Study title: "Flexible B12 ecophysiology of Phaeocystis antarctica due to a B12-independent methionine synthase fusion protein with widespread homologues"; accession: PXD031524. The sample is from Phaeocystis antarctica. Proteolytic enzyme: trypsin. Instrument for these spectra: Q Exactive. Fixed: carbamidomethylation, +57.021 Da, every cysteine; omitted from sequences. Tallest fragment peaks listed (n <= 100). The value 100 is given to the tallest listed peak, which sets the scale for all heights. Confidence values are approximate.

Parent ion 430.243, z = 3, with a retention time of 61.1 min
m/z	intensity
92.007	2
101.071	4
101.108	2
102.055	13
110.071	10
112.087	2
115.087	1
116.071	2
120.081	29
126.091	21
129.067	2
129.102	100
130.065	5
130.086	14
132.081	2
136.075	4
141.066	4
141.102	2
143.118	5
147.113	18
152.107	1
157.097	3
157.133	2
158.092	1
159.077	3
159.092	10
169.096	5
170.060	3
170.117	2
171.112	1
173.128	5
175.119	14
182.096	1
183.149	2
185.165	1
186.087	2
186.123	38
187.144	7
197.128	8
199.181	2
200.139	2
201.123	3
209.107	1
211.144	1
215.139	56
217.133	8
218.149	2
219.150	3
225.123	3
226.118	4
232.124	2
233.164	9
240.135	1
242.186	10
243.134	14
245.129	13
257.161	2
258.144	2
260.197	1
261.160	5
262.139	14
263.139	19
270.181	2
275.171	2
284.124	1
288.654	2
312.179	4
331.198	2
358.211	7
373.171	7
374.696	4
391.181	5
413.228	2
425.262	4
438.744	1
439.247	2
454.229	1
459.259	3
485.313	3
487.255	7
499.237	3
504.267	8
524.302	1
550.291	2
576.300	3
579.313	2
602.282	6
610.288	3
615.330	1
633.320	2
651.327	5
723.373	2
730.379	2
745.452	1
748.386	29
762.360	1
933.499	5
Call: LELGKPFLEDK
P(correct): 0.99
Molecular formula: C60H97N13O18
Theoretical neutral mass: 1287.7075 Da
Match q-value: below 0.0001
Source protein: Ribosomal protein L21 (rpl21, G9FIE2)
Location: 49-59
Order taken from the database: L1-E2
Fragment assignments: 101.108: Imm-K; 102.055: Imm-E; 120.081: Imm-F; 129.102: y1-18; 130.086: y1-17; 147.113: y1; 215.139: a2; 225.123: b2-18; 243.134: b2; 262.139: y2; 358.211: internal PFL; 373.171: y3-18; 374.696: y6^2; 391.181: y3; 438.744: y7^2; 487.255: internal PFLE; 504.267: y4; 524.302: b5-17; 579.313: y10-18^2; 602.282: internal PFLED; 633.320: y5-18; 651.327: y5; 730.379: y6-18; 748.386: y6; 933.499: y8